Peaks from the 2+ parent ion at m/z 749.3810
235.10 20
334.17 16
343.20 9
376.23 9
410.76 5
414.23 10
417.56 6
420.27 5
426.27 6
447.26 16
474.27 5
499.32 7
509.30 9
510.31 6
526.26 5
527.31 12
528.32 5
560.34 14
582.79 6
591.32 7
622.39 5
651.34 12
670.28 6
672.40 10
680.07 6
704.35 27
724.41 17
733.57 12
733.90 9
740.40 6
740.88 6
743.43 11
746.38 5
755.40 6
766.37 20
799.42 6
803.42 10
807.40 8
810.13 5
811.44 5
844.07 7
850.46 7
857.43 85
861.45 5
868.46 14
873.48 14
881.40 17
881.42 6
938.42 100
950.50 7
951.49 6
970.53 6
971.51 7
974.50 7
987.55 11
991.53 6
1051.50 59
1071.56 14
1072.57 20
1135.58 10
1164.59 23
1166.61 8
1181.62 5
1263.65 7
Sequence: AYVLLGDDSFLER
Confidence in the match: high
Lower-ranked matches: none in contention
Modified residues: none
Chemical formula: C68H104N16O22
Precursor mass error: -2.4 ppm
Bond coverage: 7 of 12
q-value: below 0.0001
From protein: ER degradation-enhancing alpha-mannosidase-like protein 3 (EDEM3, Q9BZQ6)
Residues: 302-314
Neutral mass: 1496.747 Da
Interpreted peaks: 235.10 b2, 334.17 b3, 376.23 internal-YVL, 447.26 b4, 526.26 y9^2+, 560.34 b5, 582.79 y10^2+, 651.34 y5, 766.37 y6, 881.40 y7, 938.42 y8, 1051.50 y9, 1164.59 y10, 1263.65 y11

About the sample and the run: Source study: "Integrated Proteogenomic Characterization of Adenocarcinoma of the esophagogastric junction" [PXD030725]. Species of origin: Homo sapiens. Experimental condition: material: esophagogastric junction tissue. The protease used was trypsin. Measurements were performed with autoflex as the instrument.